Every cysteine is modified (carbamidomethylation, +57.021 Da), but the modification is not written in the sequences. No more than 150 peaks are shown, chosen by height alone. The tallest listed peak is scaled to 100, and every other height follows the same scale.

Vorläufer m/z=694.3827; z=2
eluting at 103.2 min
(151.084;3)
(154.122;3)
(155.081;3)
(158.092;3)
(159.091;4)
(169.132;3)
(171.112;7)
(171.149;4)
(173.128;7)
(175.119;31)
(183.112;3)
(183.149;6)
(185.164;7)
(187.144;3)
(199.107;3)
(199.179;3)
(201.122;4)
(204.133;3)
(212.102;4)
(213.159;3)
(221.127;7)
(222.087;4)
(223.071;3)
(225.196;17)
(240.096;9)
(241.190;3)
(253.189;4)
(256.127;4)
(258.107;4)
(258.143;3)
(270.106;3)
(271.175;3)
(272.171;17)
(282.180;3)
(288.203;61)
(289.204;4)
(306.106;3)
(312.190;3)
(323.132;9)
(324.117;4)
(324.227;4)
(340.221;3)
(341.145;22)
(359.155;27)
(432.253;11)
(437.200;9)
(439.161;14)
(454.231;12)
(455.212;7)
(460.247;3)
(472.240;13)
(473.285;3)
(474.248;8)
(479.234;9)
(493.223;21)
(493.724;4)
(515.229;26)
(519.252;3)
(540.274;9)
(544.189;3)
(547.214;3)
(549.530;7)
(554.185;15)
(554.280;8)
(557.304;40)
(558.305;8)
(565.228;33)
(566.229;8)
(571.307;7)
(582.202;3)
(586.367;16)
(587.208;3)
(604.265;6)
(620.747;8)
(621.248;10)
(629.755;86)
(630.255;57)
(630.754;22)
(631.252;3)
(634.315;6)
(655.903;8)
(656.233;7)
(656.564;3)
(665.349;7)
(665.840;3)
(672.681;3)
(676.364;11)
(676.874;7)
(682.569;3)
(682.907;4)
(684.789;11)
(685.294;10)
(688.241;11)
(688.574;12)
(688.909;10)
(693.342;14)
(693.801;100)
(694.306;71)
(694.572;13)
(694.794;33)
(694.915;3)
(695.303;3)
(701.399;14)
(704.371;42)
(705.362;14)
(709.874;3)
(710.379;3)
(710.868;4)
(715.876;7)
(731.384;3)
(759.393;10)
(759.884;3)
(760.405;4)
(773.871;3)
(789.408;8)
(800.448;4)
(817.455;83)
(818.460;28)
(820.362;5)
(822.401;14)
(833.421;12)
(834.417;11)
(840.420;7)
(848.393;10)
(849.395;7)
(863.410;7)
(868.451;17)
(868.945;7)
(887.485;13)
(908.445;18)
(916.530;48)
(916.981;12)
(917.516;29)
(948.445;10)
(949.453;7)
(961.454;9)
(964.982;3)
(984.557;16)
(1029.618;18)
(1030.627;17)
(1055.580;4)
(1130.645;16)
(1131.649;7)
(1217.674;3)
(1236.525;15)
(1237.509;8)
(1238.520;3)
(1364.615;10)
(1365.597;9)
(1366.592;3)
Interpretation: [+42.0106]-QSTLVLFPGDLR [99%]
Elemental formula: C63H102N16O19
Monoisotopic mass: 1386.7507 Da
Error: +0.1 ppm
Share of listed intensity explained: 30%
Bond coverage: 9 of 11
Source protein: Matrix metalloproteinase-9 (MMP9, P14780)
Location: 25-36
Residues the ladder does not order: Q1-S2, G9-D10
Labelled peaks: 158.092 = y1-NH3, 175.119 = y1, 240.096 = b2-H2O, 258.107 = b2, 270.106 = int. PGD, 271.175 = y2-NH3, 288.203 = y2, 289.204 = y2+i, 341.145 = b3-H2O, 359.155 = b3, 454.231 = b4-H2O, 455.212 = b4-NH3, 460.247 = y4, 472.240 = b4, 540.274 = y5-NH3, 554.280 = b5-NH3, 557.304 = y5, 558.305 = y5+i, 571.307 = b5, 704.371 = y6, 817.455 = y7, 818.460 = y7+i, 916.530 = y8, 1029.618 = y9, 1030.627 = y9+i, 1130.645 = y10, 1131.649 = y10+i

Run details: The sample material stems from Homo sapiens. The sample: material: monocyte culture supernatant (secretome); method: SDS-PAGE in-gel digest, nanoLC-MS/MS Q Exactive HCD, label-free. The digesting enzyme was trypsin. Peptide fragmentation: HCD.